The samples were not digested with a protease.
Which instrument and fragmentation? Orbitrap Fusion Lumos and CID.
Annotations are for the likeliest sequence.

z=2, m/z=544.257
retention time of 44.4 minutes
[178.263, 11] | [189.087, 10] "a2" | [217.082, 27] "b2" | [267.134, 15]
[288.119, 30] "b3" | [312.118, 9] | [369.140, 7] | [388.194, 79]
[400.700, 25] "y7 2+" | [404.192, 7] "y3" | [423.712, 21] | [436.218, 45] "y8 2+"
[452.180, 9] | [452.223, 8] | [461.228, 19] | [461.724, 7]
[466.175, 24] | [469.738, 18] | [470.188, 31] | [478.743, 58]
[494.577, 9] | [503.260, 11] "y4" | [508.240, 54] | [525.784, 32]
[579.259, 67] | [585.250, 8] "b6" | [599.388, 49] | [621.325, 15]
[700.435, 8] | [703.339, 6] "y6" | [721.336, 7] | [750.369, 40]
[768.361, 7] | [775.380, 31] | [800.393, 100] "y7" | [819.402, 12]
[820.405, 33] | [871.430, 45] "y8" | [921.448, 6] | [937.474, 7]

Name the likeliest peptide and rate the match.
SEAPAEVTHF
ID confidence: 0.99

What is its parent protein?
Tetratricopeptide repeat protein 33 (TTC33, Q6PID6), residues 187 to 196.

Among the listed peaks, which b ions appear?
b2, b3 and b6.

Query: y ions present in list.
y3, y4, y6, y7 and y8.

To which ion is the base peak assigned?
The ion observed at m/z 800.393 is y7. It represents the last 7 residues (PAEVTHF), charge 1+.